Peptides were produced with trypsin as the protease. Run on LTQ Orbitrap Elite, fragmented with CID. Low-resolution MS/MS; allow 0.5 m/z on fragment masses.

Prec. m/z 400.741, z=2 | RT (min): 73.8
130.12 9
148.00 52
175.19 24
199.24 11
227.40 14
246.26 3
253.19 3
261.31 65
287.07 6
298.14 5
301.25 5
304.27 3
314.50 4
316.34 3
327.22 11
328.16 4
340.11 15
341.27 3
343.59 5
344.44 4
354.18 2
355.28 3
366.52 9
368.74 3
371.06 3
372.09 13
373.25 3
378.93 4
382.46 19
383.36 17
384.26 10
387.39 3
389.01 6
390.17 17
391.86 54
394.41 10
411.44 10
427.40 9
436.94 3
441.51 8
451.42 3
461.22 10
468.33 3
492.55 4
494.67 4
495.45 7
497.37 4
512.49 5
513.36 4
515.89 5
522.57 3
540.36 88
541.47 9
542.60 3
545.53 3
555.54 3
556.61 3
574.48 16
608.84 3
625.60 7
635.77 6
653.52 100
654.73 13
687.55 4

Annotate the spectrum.
y1-H2O = 130.12 | y1 = 148.00 | a2 = 199.24 | b2 = 227.40 | y2 = 261.31 | b3 = 340.11 | y3 = 390.17 | p-H2O++ = 391.86 | b4 = 411.44 | y4 = 461.22 | b5 = 540.36 | b5 13C = 541.47 | y5 = 574.48 | b6 = 653.52 | y6 = 687.55

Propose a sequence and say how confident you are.
ILLAELE
ID confidence: 0.98
Other contenders: none

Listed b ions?
b2, b3, b4, b5 and b6.